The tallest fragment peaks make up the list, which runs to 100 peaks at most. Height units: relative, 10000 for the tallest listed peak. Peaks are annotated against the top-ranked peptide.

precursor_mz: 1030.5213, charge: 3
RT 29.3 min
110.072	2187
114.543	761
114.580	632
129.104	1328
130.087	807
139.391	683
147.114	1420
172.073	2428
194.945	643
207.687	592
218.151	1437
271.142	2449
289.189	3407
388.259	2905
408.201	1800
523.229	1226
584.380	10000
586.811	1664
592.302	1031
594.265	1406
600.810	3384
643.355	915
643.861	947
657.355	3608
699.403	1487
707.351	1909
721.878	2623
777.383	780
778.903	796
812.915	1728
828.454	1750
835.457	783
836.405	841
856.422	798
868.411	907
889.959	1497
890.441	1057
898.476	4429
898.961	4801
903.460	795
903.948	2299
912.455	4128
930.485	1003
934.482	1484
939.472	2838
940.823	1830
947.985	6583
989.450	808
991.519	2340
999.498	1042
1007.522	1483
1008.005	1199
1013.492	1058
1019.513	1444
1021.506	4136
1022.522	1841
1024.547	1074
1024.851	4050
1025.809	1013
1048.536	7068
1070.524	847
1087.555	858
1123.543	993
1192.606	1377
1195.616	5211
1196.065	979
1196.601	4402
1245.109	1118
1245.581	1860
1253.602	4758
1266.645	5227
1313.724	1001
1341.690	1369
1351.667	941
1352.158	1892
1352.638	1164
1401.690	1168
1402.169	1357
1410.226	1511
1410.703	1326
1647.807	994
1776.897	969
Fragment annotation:
y1 147.114
y2 218.151
y3 289.189
y4 388.259
y6 584.380
y7 699.403
y8 828.454
y9 991.519
y10 1048.536
y11 1195.616
y12 1266.645
y16 1647.807
y20 2+ 1070.524
y25 2+ 1341.690
y26 2+ 1410.226
b2 172.073
b3 271.142
b4 408.201
b5 523.229
b6 594.265
b7 707.351
b8 835.457
b10 1087.555
b11 2+ 600.810
b12 1313.724
b12 2+ 657.355
b13 2+ 721.878
b14 2+ 778.903
b17 2+ 912.455
b18 2+ 947.985
b19 2+ 1021.506
b22 2+ 1196.065
b23 2+ 1253.602
b25 2+ 1351.667
y1-H2O 129.104
y1-NH3 130.087
y26-NH3 2+ 1401.690
b11-NH3 2+ 592.302
b17-H2O 2+ 903.460
b17-NH3 2+ 903.948
b18-NH3 2+ 939.472
precursor-NH3 3+ 1024.851
immonium H 110.072
b25 2+ isotope 1352.158
ID: NGVHDALKDHLIENN[-17.0265]GIAFGYEDPVVAAK
Confidence in the match: moderate
Competing matches: NGVHDALKDHLIEN[-17.0265]NGIAFGYEDPVVAAK [very low]
The site of the modification is ambiguous.
Neutral mass: 3088.542 Da

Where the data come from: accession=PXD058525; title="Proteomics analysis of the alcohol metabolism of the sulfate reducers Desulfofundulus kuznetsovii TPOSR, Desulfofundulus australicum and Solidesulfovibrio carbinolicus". The sample: material: cells; genotype: wild type; treatment: electron donor: ethanol; dose: 20 mM; medium: sulfate basal medium with cobalt and vitamin B12; time: mid-exponential phase. Digestion: trypsin. Measured on Orbitrap Exploris 480 (HCD).